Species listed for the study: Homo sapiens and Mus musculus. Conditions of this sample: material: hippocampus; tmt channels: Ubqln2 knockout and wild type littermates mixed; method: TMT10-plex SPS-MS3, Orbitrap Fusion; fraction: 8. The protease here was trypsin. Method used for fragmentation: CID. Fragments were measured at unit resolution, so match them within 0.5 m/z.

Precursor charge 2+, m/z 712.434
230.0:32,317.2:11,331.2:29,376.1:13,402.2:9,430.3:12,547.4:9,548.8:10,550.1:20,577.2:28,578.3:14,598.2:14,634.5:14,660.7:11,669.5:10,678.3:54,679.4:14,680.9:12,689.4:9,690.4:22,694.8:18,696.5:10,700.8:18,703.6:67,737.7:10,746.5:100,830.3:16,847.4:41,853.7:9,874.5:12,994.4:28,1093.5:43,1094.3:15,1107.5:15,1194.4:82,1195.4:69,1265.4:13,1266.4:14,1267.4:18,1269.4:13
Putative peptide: [+229.1629]-SIFTPVSSK[+229.1629]
Probability correct: 0.98
Also possible: none found
Modifications: a TMT 6/10/11-plex tag on the N-terminus and a TMT 6/10/11-plex tag on K9; Formula: C60[13C]8H112N12[15N]2O18; Explained intensity: 47%; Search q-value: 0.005; Order not shown by the fragments: P5-V6
Ion assignments: 317.2 b1+ | 376.1 y1+ | 402.2 a2+ | 430.3 b2+ | 550.1 y3+ | 577.2 b3+ | 578.3 b3+ M+1 | 678.3 b4+ | 679.4 b4+ M+1 | 703.6 p-H2O++ | 746.5 y5+ | 830.3 y6-NH3+ | 847.4 y6+ | 874.5 b6+ | 994.4 y7+ | 1107.5 y8+